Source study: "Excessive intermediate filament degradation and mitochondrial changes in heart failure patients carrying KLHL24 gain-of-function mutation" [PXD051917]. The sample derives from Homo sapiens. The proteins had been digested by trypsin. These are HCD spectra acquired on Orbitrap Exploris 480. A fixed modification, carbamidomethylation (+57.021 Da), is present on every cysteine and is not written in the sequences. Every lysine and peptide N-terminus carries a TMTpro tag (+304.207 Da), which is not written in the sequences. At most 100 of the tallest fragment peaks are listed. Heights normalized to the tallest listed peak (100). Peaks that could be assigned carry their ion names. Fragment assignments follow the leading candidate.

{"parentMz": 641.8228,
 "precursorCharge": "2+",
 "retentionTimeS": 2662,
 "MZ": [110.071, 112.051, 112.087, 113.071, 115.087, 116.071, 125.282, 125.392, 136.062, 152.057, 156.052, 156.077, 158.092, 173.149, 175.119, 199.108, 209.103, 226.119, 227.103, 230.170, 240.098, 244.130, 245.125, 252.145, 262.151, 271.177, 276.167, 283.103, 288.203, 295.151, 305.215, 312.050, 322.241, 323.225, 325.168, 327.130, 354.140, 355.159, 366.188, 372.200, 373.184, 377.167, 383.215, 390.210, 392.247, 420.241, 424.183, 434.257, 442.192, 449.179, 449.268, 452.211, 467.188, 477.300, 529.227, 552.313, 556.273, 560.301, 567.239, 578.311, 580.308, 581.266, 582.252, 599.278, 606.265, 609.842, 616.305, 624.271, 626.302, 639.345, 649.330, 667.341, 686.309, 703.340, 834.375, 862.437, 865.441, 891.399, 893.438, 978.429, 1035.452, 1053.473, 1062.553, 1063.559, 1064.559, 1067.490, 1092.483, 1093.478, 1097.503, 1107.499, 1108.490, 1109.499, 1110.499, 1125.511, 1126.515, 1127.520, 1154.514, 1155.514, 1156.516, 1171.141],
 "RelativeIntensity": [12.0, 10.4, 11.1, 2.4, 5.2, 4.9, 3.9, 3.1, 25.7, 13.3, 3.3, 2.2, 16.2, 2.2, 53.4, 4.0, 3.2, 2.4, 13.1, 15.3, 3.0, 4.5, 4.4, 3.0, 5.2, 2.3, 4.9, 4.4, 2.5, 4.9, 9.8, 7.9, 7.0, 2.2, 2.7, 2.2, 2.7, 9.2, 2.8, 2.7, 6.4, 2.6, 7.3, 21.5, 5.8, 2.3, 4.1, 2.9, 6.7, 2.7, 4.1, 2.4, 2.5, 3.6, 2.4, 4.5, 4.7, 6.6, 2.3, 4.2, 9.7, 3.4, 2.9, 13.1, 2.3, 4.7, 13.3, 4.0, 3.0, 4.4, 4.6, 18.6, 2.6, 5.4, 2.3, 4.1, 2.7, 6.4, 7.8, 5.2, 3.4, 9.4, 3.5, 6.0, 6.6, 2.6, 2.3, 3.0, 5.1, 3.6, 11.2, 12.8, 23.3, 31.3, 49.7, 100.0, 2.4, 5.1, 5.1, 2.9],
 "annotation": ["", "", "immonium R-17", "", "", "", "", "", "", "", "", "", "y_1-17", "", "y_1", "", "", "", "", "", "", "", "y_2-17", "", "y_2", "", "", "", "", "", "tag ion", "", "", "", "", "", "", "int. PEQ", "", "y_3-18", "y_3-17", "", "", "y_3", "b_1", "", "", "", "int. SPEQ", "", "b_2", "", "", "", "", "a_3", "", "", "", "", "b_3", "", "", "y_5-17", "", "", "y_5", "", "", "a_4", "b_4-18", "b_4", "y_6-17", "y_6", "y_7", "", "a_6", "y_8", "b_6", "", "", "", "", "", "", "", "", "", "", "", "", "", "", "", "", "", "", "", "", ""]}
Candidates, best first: {"SGMSPEQSR": 0.99}
Modifications: only the fixed ones
Calculated monoisotopic mass: 1281.6308 Da
Precursor mass error: +0.2 ppm
Bond coverage: 7 of 8
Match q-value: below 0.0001
Organism: Homo sapiens
Precursor neutral mass: 1281.631 Da
Order taken from the database: P5-E6